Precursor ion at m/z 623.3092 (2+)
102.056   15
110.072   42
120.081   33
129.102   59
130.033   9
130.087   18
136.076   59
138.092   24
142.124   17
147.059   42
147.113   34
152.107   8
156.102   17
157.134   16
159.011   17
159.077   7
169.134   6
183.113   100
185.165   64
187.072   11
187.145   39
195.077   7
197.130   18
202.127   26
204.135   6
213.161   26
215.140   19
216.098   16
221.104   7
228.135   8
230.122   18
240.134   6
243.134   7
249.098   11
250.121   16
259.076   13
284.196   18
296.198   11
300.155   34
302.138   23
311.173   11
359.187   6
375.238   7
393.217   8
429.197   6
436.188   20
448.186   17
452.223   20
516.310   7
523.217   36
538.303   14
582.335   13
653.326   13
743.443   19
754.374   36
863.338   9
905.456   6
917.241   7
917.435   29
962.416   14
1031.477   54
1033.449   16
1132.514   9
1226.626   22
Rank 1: LTNYTDYSLR (50%) / LTNYTDYSIR (50%)
Fragment matches, assuming the first: imm(Y) (136.076); a_2 (187.145); b_2-H2O (197.130); b_2 (215.140); b_3-H2O (311.173); y_3 (375.238); y_4 (538.303); y_5 (653.326); y_6 (754.374); y_7 (917.435); y_8 (1031.477); y_9 (1132.514)

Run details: Material from Bacillus subtilis subsp. subtilis str. 168 was analysed. B. subtilis 168 cells crosslinked in cell with DSSO or untreated, lysed, native size-exclusion co-fractionation, trypsin digestion, C18 cleanup; label-free LC-MS/MS on Q Exactive HF with Ultimate 3000, 90 min gradient; MaxQuant peak lists. The proteins were cleaved with trypsin.